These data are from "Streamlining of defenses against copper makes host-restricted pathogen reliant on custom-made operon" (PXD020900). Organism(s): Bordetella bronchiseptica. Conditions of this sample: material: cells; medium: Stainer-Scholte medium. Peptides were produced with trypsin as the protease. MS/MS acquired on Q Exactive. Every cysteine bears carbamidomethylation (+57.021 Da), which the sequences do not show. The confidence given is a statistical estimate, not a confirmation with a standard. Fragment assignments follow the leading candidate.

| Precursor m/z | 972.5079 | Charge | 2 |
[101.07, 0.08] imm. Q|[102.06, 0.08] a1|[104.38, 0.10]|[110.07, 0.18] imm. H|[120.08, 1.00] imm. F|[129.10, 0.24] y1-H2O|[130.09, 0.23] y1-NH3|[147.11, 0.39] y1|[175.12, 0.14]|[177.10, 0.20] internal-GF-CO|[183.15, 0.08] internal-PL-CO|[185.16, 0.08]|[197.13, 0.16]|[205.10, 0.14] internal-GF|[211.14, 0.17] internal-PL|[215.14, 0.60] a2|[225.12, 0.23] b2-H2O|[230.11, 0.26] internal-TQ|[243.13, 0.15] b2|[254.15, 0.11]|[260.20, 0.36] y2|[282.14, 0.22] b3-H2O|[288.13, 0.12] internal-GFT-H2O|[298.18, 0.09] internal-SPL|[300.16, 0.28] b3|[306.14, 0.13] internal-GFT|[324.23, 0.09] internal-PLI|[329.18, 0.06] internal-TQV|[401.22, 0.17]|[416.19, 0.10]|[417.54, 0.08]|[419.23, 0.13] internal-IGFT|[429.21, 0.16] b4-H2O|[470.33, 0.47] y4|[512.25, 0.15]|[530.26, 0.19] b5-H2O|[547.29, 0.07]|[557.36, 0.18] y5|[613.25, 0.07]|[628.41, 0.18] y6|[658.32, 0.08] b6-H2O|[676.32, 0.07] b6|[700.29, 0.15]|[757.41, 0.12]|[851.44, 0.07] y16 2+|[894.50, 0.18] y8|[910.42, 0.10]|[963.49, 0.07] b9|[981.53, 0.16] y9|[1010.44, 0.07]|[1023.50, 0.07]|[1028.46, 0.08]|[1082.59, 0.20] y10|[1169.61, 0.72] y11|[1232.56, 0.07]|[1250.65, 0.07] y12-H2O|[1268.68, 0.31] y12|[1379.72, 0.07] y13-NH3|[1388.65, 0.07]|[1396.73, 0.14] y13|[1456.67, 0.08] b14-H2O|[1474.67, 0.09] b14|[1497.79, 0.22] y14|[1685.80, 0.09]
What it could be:
1) EIGFTQVSTSHEASPLIK (prob. 0.99)
Mods: none
Molecular formula: C86H138N22O29
Calculated mass: 1943.0000 Da
Cleavages seen: 14 of 17
Protein's organism: Bordetella bronchiseptica
Observed mass: 1943.001 Da
Order not fixed by the main ion series: E1-I2, H11-E12, P15-L16